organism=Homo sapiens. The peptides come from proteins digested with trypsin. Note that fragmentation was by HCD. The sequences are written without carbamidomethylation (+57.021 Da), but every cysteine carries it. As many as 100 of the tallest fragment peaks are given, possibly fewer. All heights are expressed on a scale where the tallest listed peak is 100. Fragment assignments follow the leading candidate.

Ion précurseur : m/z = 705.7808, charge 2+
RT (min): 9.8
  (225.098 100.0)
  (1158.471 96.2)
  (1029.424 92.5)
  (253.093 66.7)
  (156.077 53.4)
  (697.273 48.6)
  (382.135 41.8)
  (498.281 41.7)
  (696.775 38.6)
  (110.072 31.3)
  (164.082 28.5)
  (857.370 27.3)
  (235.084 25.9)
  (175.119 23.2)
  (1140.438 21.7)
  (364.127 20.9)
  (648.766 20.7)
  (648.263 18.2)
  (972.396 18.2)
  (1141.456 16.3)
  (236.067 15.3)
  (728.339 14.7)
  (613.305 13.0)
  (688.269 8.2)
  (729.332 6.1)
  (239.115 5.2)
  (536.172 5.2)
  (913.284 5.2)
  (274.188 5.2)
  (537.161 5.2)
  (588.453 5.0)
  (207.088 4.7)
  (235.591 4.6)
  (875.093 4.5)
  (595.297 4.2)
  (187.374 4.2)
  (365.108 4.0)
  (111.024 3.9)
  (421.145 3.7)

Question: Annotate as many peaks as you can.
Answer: imm H = 110.072, y1 = 175.119, a2 = 225.098, b2-H2O = 235.084, b2-NH3 = 236.067, b2 = 253.093, y2 = 274.188, b3-H2O = 364.127, b3-NH3 = 365.108, b3 = 382.135, b4-H2O = 421.145, y4 = 498.281, b5-H2O = 536.172, b5-NH3 = 537.161, y5-H2O = 595.297, y5 = 613.305, y11 2+ = 648.263, y11 2+ isotope = 648.766, prec-H2O 2+ = 696.775, prec-NH3 2+ = 697.273, y6 = 728.339, y7 = 857.370, b8 = 913.284, y8 = 972.396, y9 = 1029.424, y10-H2O = 1140.438, y10-NH3 = 1141.456, y10 = 1158.471

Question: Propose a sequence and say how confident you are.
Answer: N[Deamidated]HEGDEDDSHVR
Est. probability: 0.99